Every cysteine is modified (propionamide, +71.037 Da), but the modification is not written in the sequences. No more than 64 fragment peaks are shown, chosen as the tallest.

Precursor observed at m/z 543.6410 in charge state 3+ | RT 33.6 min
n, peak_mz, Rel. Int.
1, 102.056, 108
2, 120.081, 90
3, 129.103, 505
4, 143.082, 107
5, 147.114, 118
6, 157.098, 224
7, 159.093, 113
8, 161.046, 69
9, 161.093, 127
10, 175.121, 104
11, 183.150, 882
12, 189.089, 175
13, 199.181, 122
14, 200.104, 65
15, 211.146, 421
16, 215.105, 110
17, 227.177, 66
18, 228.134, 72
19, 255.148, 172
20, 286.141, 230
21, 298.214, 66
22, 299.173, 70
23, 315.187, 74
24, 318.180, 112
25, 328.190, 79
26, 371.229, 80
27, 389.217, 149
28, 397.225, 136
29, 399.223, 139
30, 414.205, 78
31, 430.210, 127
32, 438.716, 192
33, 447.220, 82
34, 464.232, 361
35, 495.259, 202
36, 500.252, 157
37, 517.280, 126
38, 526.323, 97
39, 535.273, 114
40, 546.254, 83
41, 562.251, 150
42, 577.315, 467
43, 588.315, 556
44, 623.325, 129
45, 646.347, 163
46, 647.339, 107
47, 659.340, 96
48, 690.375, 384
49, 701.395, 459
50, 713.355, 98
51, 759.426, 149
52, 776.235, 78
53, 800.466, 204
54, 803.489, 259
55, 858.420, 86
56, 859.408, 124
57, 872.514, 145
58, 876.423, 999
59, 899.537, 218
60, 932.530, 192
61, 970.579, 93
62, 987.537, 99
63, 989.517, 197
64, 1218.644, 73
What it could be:
1. STTAANLAVVLAQAGNK: 0.99
PTMs: none
Formula: C69H121N21O24
Monoisotopic mass: 1627.8893 Da
Bonds covered: 11 of 16
Precursor neutral mass: 1627.901 Da
Residues the ladder does not order: S1-T2, T3-N6, G15-N16
Annotation:
mz,ion
147.114,y1
318.180,y3
389.217,y4
517.280,y5
588.315,y6
701.395,y7
800.466,y8
899.537,y9
970.579,y10
189.089,b2
546.254,b6
659.340,b7
129.103,y1-H2O
500.252,y5-NH3
414.205,b5-H2O
713.355,b8-NH3
161.093,a2
299.173,int(ANL)

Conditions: In terms of species, the sample is from Desulfofundulus sp. TPOSR. Conditions of this sample: strain: TPOSR (DSM 110707); genome: GCF_011393055.1; material: cells; treatment: lactate (20 mM) as electron donor; time: mid-exponential phase. The peptides come from proteins digested with trypsin. For these measurements the instrument was Orbitrap Exploris 480 and fragmentation was done by HCD.